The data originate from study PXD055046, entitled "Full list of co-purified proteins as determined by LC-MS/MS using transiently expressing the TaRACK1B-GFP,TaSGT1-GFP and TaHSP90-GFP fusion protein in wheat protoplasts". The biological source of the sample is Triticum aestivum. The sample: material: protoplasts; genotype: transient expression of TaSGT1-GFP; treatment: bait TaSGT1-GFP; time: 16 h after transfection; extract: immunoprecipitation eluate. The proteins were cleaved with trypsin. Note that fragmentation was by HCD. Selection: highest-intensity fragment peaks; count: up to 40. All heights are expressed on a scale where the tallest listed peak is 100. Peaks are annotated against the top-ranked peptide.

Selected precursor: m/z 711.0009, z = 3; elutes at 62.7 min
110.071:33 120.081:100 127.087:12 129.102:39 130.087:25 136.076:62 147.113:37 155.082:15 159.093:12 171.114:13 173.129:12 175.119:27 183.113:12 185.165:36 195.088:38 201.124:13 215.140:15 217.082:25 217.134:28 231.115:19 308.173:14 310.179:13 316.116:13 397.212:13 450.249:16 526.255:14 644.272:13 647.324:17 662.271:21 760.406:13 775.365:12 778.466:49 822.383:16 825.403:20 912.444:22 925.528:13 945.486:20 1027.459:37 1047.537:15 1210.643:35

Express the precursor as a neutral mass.
The value is 2129.981 Da, the product of (m/z − 1.00728) and 3.

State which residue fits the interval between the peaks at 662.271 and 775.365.
The separation is 113.094, consistent with leucine or isoleucine (L/I) at residue mass 113.084.

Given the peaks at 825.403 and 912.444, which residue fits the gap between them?
The difference is 87.041, which corresponds to serine (S), residue mass 87.032.

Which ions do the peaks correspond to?
120.081 [Imm-F] | 136.076 [Imm-Y] | 129.102 [y1-H2O] | 1027.459 [y9] | 147.113 [y1] | 130.087 [y1-NH3] | 217.082 [int(SE)] | 912.444 [y8] | 662.271 [b6] | 825.403 [y7] | 526.255 [y4] | 644.272 [b6-H2O] | 201.124 [int(IS)] | 397.212 [y3] | 310.179 [y2] | 171.114 [int(LG)] | 316.116 [int(DEA)] | 183.113 [int(IS-H2O)] | 173.129 [int(IS-CO)] | 775.365 [b7]

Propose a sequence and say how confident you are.
QAFDEAISELDSLGEESYK, probability 90%

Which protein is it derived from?
14-3-3 domain-containing protein (LOC542785, A0A3B6IQI9), residues 207 to 225 (shared; other genes: 4).

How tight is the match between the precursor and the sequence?
Against the calculated m/z of 710.9953, the error is +7.9 ppm.